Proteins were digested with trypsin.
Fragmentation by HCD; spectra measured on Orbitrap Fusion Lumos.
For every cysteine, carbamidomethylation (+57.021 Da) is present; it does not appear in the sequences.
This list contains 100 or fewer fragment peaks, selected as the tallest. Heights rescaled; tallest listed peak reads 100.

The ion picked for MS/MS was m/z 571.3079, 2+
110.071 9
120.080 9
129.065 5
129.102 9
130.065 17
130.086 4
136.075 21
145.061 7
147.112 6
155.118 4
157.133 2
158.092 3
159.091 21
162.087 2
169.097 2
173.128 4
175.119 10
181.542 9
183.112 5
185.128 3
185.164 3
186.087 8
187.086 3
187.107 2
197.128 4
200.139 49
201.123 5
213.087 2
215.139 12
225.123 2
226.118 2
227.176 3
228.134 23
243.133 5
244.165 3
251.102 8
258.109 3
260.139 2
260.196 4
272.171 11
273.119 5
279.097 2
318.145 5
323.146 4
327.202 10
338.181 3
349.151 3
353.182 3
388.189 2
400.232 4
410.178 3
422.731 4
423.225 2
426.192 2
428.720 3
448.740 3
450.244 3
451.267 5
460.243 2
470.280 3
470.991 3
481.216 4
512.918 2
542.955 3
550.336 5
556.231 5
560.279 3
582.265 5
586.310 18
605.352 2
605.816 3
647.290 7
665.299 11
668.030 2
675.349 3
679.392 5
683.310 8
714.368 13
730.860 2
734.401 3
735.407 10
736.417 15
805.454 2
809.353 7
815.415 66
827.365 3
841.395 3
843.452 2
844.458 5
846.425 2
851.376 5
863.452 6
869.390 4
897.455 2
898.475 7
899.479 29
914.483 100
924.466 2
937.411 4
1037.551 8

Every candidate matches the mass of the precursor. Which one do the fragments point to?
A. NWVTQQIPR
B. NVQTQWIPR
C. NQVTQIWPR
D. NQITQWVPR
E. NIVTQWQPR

NIVTQWQPR, option E. b and y ions matched to peaks: 2 for A, 2 for B, 2 for C, 2 for D and 9 for E.

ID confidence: very high
Ions assigned: 158.092 = y1-NH3, 159.091 = imm(W), 173.128 = internal VT-CO, 175.119 = y1, 183.112 = internal VT-H2O, 200.139 = a2, 201.123 = internal VT, 226.118 = internal QP, 228.134 = b2, 272.171 = y2, 327.202 = b3, 400.232 = y3, 448.740 = y7-H2O^2+, 586.310 = y4, 714.368 = y5, 815.415 = y6, 897.455 = y7-NH3, 914.483 = y7